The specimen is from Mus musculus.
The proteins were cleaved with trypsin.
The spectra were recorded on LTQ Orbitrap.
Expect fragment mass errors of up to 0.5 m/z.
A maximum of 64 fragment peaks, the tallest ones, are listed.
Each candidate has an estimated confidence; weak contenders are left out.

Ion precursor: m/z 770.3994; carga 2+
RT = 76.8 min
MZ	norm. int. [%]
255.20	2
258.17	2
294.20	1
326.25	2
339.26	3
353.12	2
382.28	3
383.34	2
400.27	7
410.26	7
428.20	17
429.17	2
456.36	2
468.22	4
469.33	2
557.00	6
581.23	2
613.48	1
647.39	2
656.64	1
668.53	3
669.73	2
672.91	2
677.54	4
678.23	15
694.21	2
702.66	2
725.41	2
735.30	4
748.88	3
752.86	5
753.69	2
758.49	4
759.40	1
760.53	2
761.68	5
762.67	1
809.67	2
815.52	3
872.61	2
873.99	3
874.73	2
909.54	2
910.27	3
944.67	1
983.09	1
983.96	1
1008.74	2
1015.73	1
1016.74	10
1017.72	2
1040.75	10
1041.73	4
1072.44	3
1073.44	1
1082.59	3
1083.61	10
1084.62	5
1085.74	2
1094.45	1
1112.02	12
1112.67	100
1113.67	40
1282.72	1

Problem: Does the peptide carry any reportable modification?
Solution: Modified: yes (a heavy SILAC label on R14).

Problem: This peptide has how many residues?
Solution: 14 residues.

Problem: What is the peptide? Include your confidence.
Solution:
1. GEAGIPAEFSIWTR[Label:13C(6)] (99%)

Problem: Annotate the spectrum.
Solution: b3 = 258.17, a5 = 400.27, b5-H2O = 410.26, b5 = 428.20, b5+i = 429.17, y3 = 468.22, y9(2+) = 557.00, y5 = 668.53, y12(2+) = 677.54, y6 = 815.52, b11 = 1072.44, b11+i = 1073.44, y9 = 1112.67, y9+i = 1113.67